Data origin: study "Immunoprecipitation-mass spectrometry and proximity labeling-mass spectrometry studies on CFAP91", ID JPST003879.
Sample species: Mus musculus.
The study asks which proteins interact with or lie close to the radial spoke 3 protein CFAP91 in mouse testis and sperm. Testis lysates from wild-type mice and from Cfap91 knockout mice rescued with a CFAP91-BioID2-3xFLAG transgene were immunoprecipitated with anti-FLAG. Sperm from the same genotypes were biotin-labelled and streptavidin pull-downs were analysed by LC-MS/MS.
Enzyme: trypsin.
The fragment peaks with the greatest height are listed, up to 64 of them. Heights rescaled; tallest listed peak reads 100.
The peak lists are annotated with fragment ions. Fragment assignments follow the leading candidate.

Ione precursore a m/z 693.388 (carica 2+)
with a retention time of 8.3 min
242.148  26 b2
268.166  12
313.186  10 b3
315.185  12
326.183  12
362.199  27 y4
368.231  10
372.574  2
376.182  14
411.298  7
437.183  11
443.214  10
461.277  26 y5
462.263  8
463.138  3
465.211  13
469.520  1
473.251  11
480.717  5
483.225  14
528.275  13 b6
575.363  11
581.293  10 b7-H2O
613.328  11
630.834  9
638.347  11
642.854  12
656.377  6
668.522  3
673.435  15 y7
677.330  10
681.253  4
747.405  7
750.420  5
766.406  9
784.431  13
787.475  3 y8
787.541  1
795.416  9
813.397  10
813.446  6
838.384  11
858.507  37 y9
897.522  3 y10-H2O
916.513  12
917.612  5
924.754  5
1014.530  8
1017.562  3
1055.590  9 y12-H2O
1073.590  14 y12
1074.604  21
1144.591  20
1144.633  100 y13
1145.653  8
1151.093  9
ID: (cam)-AIAGTGANVIVTGGK
Match confidence: likely, 70%
Runners-up: none of these [long shot, 30%]
Precursor neutral mass: 1384.761 Da